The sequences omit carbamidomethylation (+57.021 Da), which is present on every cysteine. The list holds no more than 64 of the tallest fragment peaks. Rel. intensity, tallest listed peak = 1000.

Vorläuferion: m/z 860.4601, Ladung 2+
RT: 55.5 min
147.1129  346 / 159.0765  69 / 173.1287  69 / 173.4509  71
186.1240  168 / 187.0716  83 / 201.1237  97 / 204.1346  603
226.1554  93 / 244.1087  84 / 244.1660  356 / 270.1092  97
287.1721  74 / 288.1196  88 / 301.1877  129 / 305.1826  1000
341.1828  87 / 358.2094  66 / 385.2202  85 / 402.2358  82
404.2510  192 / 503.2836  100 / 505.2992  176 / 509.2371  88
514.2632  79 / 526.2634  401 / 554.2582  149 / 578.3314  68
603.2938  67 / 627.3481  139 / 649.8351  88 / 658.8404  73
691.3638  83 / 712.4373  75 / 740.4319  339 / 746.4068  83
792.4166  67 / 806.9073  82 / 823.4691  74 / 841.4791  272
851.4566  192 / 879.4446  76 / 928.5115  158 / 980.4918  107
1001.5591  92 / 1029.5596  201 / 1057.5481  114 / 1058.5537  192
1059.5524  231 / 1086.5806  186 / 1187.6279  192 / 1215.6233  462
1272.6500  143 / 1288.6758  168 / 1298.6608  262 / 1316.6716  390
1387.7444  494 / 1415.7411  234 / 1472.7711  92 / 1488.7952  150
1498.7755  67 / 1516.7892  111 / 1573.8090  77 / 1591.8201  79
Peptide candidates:
#1 VERELLTSTGETVTGK, secure, 99%
Mods: none; Monoisotopic mass: 1718.9050 Da; Precursor error: +0.4 ppm; Bond coverage: 14 of 15; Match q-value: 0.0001
Peaks accounted for: 147.11 = y1; 159.08 = int TG; 186.12 = y2-18; 187.07 = int GE; 201.12 = a2; 204.13 = y2; 270.11 = int TGE-18; 287.17 = y3-18; 288.12 = int TGE; 305.18 = y3; 385.22 = b3; 404.25 = y4; 505.30 = y5; 514.26 = b4; 627.35 = b5; 649.84 = b12-18^2; 658.84 = b12^2; 691.36 = y7; 712.44 = a6; 740.43 = b6; 746.41 = y14^2; 792.42 = y8; 823.47 = b7-18; 841.48 = b7; 851.46 = precursor-18^2; 879.44 = y9; 928.51 = b8; 980.49 = y10; 1001.56 = a9; 1029.56 = b9; 1086.58 = b10; 1187.63 = a11; 1215.62 = b11; 1288.68 = a12; 1298.66 = b12-18; 1316.67 = b12; 1387.74 = a13; 1415.74 = b13; 1488.80 = a14; 1498.78 = b14-18; 1516.79 = b14; 1573.81 = b15

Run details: Sampled organism(s): Fusobacterium nucleatum subsp. nucleatum ATCC 23726. The sample: strain: ATCC 23726; material: cells; genome: NZ_CP028109.1. Digest: trypsin. Mass spectrometer: Orbitrap Fusion. Fragmentation method: HCD.